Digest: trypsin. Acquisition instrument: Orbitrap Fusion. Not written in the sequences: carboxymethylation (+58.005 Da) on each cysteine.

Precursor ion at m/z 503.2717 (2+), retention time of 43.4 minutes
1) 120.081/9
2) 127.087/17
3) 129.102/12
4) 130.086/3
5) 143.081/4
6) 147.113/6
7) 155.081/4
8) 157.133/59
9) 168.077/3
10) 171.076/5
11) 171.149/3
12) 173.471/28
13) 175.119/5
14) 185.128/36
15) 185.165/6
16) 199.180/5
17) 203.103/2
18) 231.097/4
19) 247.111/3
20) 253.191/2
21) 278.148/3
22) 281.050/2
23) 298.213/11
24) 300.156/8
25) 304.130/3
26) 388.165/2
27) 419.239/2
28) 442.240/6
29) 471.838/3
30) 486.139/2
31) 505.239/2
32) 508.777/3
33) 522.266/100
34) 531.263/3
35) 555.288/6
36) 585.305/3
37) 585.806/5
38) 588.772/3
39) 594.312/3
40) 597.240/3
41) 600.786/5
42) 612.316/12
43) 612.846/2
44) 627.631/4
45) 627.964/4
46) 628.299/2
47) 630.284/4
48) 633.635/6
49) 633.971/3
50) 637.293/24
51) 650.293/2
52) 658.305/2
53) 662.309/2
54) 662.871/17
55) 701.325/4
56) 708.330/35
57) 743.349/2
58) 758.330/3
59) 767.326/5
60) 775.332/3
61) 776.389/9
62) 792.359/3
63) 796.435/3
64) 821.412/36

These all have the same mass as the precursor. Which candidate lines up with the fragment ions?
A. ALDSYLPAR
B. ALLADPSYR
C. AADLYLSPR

B; ALLADPSYR. Series b and y, matched ions: 4 for A, 7 for B and 2 for C.

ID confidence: confident, 99%
Ion assignments: 175.119 -> y1 | 522.266 -> y4 | 637.293 -> y5 | 708.330 -> y6 | 821.412 -> y7 | 185.128 -> b2 | 298.213 -> b3 | 505.239 -> y4-NH3 | 157.133 -> a2 | 300.156 -> int. LAD